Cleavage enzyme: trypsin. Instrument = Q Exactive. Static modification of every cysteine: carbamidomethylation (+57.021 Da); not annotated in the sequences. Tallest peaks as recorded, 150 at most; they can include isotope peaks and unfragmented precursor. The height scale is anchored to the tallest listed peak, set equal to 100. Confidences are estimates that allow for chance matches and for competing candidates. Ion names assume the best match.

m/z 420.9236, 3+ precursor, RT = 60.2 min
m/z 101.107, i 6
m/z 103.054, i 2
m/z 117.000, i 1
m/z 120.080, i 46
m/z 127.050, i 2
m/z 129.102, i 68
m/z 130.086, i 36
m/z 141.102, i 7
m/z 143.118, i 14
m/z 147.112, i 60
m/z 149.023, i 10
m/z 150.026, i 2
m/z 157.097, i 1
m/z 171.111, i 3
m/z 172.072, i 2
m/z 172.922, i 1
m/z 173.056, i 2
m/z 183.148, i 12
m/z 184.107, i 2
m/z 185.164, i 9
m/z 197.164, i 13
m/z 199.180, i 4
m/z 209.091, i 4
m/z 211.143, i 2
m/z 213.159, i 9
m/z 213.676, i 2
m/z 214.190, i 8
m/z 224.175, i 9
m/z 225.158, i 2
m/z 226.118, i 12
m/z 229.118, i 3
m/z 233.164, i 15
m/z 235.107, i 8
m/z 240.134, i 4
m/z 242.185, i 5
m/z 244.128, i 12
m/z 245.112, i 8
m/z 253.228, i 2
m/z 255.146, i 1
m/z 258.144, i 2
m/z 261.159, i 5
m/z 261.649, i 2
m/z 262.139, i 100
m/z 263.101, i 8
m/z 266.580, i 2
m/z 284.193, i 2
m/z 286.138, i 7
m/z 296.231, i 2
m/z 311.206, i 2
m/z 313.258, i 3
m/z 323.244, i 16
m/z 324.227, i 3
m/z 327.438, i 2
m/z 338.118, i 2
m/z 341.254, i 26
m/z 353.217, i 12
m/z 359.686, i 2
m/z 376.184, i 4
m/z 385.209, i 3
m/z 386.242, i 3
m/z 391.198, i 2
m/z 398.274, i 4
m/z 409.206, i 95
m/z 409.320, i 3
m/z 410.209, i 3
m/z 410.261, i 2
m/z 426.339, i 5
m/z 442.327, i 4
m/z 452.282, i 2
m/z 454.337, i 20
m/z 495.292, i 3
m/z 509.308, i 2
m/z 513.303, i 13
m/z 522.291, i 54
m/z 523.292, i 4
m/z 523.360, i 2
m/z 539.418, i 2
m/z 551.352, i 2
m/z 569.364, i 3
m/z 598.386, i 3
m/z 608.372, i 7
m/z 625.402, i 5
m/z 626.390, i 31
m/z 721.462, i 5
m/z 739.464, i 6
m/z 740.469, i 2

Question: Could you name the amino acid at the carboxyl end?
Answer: That is lysine (K).

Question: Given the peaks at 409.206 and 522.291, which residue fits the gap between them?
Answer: gap=113.085; residue=leucine or isoleucine (L/I); residue mass=113.084

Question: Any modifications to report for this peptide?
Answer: No modification to report.

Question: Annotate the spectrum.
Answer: y1+ (147.112) | y2+ (262.139) | y3+ (409.206) | y4+ (522.291) | y4++ (261.649) | b2+ (242.185) | b3+ (341.254) | b4+ (454.337) | b5+ (569.364) | b6+ (626.390) | b7+ (739.464) | y1-H2O+ (129.102) | y1-NH3+ (130.086) | y2-H2O+ (244.128) | y2-NH3+ (245.112) | y3-H2O+ (391.198) | b2-H2O+ (224.175) | b2-NH3+ (225.158) | b3-H2O+ (323.244) | b3-NH3+ (324.227) | b5-H2O+ (551.352) | b6-H2O+ (608.372) | b7-H2O+ (721.462) | a1+ (101.107) | a2+ (214.190) | a3+ (313.258) | a4+ (426.339) | a6+ (598.386) | GI-CO internal (143.118) | GI internal (171.111) | DG internal (173.056) | LV-CO internal (185.164) | LV internal (213.159) | ID internal (229.118) | IF-CO internal (233.164) | FD-CO internal (235.107) | IF internal (261.159) | FD internal (263.101) | IDG internal (286.138) | IFD internal (376.184) | VIDG internal (385.209) | imm(F) (120.080) | y3+ M+1 (410.209) | y4+ M+1 (523.292) | b7+ M+1 (740.469)

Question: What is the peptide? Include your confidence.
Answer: {"KLVIDGIIFDK": "99%"}

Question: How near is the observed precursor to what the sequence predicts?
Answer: The calculated m/z equals 420.9236; accordingly, the error equals 0.0 ppm.

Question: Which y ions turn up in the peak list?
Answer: y1, y2, y3 and y4.

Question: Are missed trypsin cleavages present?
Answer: The chain stayed uncut after K1, which makes 1.